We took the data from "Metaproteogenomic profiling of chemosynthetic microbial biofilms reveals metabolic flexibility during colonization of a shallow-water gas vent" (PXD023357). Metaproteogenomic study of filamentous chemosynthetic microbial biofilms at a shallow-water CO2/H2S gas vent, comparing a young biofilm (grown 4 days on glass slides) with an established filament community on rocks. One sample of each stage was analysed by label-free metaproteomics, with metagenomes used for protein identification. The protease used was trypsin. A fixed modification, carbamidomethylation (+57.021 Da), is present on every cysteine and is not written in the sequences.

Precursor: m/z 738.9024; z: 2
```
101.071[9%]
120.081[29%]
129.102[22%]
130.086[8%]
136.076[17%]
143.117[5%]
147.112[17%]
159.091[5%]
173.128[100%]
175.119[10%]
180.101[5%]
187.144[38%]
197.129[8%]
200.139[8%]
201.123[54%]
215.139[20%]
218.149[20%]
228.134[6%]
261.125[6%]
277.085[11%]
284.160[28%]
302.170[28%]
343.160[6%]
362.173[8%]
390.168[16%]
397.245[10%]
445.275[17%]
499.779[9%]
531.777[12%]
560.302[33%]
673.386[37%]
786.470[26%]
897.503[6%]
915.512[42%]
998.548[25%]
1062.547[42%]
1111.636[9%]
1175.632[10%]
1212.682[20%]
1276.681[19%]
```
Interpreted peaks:
| m/z | ion |
|---|---|
| 147.112 | y1 +K |
| 218.149 | y2 +A |
| 445.275 | y4 +NI |
| 560.302 | y5 +N(+0.98) |
| 673.386 | y6 +I |
| 786.470 | y7 +L |
| 915.512 | y8 +E |
| 1062.547 | y9 +M(+15.99) |
| 531.777 | y9^2 |
| 1175.632 | y10 +L |
| 1276.681 | y11 +T |
| 201.123 | b2 +TV |
| 302.170 | b3 +T |
| 129.102 | y1-18 |
| 130.086 | y1-17 |
| 200.139 | y2-18 |
| 897.503 | y8-18 |
| 998.548 | y9-64 |
| 499.779 | y9-64^2 |
| 1111.636 | y10-64 |
| 1212.682 | y11-64 |
| 284.160 | b3-18 |
| 397.245 | b4-18 |
| 173.128 | a2 |
| 187.144 | internal TL-28 |
| 197.129 | internal TL-18 |
| 215.139 | internal TL |
| 228.134 | internal NI |
| 261.125 | internal LM(+15.99) |
| 277.085 | internal M(+15.99)E |
| 343.160 | internal IN(+0.98)N |
| 362.173 | internal TLM(+15.99) |
| 390.168 | internal LM(+15.99)E |
Proposed sequence: TVTLM(+15.99)ELIN(+0.98)NIAK
Confidence: 0.95
Other contenders: none
Mods: oxidation on M5 and deamidation on N9; Chemical formula: C64H113N15O22S; Precursor error: -0.2 ppm; Backbone bonds with an ion: 10 of 12; Stretches of unproven order: T1-V2, N10-I11